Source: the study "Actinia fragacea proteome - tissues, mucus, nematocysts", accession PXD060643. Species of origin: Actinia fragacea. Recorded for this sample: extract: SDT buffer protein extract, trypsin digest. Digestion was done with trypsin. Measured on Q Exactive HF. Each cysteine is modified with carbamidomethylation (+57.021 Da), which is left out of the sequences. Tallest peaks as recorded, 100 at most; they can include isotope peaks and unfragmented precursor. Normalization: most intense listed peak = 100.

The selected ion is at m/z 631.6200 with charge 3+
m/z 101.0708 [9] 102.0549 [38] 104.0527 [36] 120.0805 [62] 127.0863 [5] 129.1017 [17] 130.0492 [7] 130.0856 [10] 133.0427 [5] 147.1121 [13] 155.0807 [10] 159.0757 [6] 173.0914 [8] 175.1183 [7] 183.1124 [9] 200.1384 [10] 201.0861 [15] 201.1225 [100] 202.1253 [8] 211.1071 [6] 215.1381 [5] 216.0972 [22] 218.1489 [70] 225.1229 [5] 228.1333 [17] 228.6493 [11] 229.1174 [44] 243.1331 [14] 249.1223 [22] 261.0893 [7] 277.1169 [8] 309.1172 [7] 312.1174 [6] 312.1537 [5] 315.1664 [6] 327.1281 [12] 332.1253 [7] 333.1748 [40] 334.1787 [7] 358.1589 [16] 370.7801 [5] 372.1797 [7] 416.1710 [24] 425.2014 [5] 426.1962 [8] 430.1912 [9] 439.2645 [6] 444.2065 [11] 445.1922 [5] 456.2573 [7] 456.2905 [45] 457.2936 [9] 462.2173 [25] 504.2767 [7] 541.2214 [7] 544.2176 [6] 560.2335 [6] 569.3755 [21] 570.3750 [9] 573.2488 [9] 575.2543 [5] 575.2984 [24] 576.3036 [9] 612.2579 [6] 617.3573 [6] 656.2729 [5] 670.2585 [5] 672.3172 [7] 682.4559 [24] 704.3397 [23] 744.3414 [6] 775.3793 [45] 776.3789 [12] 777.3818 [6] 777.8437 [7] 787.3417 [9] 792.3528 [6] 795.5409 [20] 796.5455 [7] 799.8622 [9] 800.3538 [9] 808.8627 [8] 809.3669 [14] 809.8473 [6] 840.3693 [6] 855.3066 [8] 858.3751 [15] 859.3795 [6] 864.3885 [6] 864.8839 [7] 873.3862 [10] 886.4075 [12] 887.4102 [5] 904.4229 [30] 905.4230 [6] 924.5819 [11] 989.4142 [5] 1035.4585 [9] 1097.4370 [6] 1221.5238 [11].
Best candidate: DLESQVDAMEAELEN(+0.98)AK
ID confidence: firm
Runners-up: none in contention
Mods: deamidation on N15; Calculated monoisotopic mass: 1891.8357 Da; Intensity explained: 60%; Bonds covered: 15 of 16; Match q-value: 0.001; Source protein: Tropomyosin-like (LOC116303629, A0A6P8IPS3); Position in protein: 206-222; Measured neutral mass: 1891.838 Da; Residues the ladder does not order: D1-L2
Fragment assignments: 101.0708 (imm. Q), 102.0549 (imm. E), 104.0527 (imm. M), 129.1017 (y1-H2O), 130.0856 (y1-NH3), 147.1121 (y1), 173.0914 (internal EA-CO), 200.1384 (y2-H2O), 201.0861 (internal EA), 201.1225 (a2), 202.1253 (a2 13C), 211.1071 (b2-H2O), 215.1381 (internal LE-CO), 216.0972 (internal SQ), 218.1489 (y2), 225.1229 (internal LE-H2O), 228.1333 (internal QV), 229.1174 (b2), 243.1331 (internal LE), 261.0893 (internal ME), 315.1664 (y3-H2O), 332.1253 (internal AME), 333.1748 (y3), 334.1787 (y3 13C), 358.1589 (b3), 430.1912 (internal SQVD), 444.2065 (y4-H2O), 445.1922 (b4), 462.2173 (y4), 573.2488 (b5), 575.2984 (y5), 576.3036 (y5 13C), 672.3172 (b6), 704.3397 (y6), 775.3793 (y7), 776.3789 (y7 13C), 777.3818 (y7 13C2), 787.3417 (b7), 840.3693 (b8-H2O), 858.3751 (b8), 859.3795 (b8 13C), 886.4075 (y8-H2O), 887.4102 (y8-H2O 13C), 904.4229 (y8), 905.4230 (y8 13C), 989.4142 (b9), 1035.4585 (y9), 1221.5238 (y11)